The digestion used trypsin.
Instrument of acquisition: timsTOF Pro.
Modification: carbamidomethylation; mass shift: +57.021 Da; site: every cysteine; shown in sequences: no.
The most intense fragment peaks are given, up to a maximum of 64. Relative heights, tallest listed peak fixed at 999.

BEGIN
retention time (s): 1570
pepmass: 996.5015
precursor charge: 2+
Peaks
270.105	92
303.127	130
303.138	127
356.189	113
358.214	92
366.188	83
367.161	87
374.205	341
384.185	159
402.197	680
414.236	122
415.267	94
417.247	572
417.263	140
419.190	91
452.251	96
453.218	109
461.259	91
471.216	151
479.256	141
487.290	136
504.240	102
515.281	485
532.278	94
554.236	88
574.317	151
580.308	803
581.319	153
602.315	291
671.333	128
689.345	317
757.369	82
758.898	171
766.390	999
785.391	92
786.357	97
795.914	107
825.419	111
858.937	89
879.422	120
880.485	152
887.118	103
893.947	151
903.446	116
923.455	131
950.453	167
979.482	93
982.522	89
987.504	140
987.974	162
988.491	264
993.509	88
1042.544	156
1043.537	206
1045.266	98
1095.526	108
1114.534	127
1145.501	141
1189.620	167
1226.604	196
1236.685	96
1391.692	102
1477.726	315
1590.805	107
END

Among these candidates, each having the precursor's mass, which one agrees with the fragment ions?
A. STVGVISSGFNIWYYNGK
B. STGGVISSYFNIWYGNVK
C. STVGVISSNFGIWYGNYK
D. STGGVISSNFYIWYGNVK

The answer is D, STGGVISSNFYIWYGNVK. Matched b and y ions per candidate: 0 for A, 13 for B, 0 for C and 15 for D.

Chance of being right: 99%
Matched peaks:
| m/z | ion |
|---|---|
| 303.127 | b4 |
| 374.205 | a5 |
| 384.185 | b5-H2O |
| 402.197 | b5 |
| 417.247 | y4 |
| 487.290 | a6 |
| 515.281 | b6 |
| 574.317 | a7 |
| 580.308 | y5 |
| 602.315 | b7 |
| 671.333 | b8-H2O |
| 689.345 | b8 |
| 766.390 | y6 |
| 785.391 | b9-H2O |
| 786.357 | b9-NH3 |
| 795.914 | y13++ |
| 893.947 | y16-NH3++ |
| 950.453 | b10 |
| 987.504 | precursor-H2O++ |
| 987.974 | precursor-NH3++ |
| 1042.544 | y8 |
| 1095.526 | b11-H2O |
| 1189.620 | y9 |
| 1226.604 | b12 |
| 1477.726 | y12 |
| 1590.805 | y13 |